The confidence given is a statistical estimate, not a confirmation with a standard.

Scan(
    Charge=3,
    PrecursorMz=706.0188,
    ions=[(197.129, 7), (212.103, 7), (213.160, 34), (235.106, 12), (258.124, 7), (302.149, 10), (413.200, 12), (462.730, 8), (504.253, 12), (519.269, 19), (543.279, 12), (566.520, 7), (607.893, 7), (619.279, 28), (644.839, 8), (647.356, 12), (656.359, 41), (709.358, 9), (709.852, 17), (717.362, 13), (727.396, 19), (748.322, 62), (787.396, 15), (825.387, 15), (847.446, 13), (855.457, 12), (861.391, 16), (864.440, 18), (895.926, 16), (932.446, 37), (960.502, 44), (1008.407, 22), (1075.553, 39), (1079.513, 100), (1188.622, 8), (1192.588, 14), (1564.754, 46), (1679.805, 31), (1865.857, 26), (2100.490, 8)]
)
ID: VPGFLSGEHIFAIEDAGSGGR [probable]
PTMs: none; Bonds covered: 9 of 20; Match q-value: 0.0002; Protein: Putative polyketide cyclase/dehydrase (NVIE_005690, A0A060HDG7); Location: 80-100; Neutral mass: 2115.035 Da
Peak identities: {"504.253": "y6", "619.279": "y7", "748.322": "y8", "861.391": "y9", "932.446": "y10", "1079.513": "y11", "1192.588": "y12", "197.129": "b2", "787.396": "b8", "462.730": "b9^2+", "519.269": "b10^2+", "302.149": "int PGF"}

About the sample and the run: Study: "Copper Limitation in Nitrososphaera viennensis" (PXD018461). Source species: Nitrososphaera viennensis EN76. Conditions of this sample: strain: EN76; material: cells; treatment: copper limitation (TETA chelator); time: 13 days; extract: TRIzol protein extract. Enzyme used for proteolysis: trypsin. The instrument was Q Exactive Plus. Processing: isotope clusters collapsed and converted to charge 1; other peaks left as measured.